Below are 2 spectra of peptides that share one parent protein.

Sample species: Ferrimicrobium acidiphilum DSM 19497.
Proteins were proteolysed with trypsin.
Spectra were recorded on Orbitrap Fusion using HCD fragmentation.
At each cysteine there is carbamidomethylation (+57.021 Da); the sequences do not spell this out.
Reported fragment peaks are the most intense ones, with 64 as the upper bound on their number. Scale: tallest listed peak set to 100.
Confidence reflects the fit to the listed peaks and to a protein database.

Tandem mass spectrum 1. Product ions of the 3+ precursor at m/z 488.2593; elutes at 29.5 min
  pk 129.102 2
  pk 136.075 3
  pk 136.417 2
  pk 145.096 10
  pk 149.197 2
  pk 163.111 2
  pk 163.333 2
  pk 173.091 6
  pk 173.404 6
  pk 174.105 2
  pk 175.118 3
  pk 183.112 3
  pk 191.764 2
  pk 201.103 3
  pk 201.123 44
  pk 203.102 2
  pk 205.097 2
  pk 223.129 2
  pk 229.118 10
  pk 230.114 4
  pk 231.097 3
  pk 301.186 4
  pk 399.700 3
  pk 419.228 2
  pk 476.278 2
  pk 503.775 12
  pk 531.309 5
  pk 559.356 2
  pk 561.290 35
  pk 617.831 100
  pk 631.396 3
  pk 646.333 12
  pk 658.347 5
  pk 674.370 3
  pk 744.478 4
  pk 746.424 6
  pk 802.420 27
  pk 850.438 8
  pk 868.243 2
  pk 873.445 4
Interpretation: DLLDRPGGYSLTR (almost certain)
Annotation:
Y immonium	136.075
y1	175.118
a2	201.123
b2	229.118
y4	476.278
y9²⁺	503.775
y10²⁺	561.290
y11²⁺	617.831
y12²⁺	674.370
y8	850.438

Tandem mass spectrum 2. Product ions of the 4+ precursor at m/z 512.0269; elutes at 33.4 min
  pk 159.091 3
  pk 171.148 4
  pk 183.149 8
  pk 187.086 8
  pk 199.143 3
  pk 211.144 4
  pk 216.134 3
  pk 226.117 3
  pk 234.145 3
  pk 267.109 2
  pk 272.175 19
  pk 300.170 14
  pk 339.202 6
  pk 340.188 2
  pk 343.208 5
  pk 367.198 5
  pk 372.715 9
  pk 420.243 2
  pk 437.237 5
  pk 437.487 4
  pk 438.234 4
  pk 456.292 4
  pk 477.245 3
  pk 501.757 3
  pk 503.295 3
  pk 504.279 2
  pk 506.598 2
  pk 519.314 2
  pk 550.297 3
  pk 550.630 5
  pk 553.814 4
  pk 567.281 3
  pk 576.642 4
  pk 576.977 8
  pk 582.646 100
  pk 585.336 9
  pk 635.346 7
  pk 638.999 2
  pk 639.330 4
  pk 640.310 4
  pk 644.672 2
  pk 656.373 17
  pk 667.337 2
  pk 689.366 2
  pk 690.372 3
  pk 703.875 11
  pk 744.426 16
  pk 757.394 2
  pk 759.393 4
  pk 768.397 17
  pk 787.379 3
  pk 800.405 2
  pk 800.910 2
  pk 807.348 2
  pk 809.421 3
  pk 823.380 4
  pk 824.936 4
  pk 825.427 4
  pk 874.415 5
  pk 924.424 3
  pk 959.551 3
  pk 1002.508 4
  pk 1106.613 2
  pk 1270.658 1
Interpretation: LWPIEHYFSKPQVSVSK (almost certain)
Annotation:
W immonium	159.091
int. PI-CO	183.149
int. PI	211.144
y2-H2O	216.134
int. PQ	226.117
y2	234.145
int. EH	267.109
a2	272.175
b2	300.170
int. PIE	340.188
y7²⁺	372.715
y4	420.243
y15⁴⁺	437.237
y15⁴⁺ iso1	437.487
int. PIEH	477.245
y5	519.314
y14³⁺	550.297
y14³⁺ iso1	550.630
y10²⁺	553.814
y15³⁺	582.646
y11²⁺	635.346
int. PIEHY	640.310
y16³⁺	644.672
y12²⁺	703.875
y7	744.426
y13-H2O²⁺	759.393
y13²⁺	768.397
int. PIEHYF	787.379
y14²⁺	824.936
y9	959.551
y10	1106.613

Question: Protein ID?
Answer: Uncharacterized protein (FEAC_14840, A0A0D8FWP8).

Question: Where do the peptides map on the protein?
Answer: LWPIEHYFSKPQVSVSK (109-125), DLLDRPGGYSLTR (240-252).

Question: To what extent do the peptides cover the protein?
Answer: The covered part amounts to 30 of 309 residues (10%).